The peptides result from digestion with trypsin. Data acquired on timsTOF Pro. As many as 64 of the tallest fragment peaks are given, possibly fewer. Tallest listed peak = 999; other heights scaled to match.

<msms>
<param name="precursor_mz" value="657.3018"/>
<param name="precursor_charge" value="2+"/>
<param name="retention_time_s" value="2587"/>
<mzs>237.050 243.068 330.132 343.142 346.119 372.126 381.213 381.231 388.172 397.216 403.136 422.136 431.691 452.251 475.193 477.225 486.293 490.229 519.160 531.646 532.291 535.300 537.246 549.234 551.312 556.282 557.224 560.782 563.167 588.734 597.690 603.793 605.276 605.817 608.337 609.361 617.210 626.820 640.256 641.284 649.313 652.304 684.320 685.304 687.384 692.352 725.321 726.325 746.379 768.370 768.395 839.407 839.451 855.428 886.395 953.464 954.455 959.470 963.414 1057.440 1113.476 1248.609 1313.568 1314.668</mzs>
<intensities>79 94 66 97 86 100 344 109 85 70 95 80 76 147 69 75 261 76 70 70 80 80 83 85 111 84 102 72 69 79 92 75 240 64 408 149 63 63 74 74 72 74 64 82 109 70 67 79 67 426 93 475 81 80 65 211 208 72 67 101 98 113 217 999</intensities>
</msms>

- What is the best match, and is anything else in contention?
  SLC(+57.02)NAC(+57.02)GVAYAK [almost certain, 99%]

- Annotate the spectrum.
  343.142 b3-H2O, 346.119 internal-C(+57.02)NA, 381.213 y3, 403.136 internal-NAC(+57.02)G, 452.251 y4, 475.193 b4, 477.225 y9²⁺, 551.312 y5, 605.276 y11-NH3²⁺, 608.337 y6, 768.370 y7, 839.407 y8, 953.464 y9, 1113.476 y10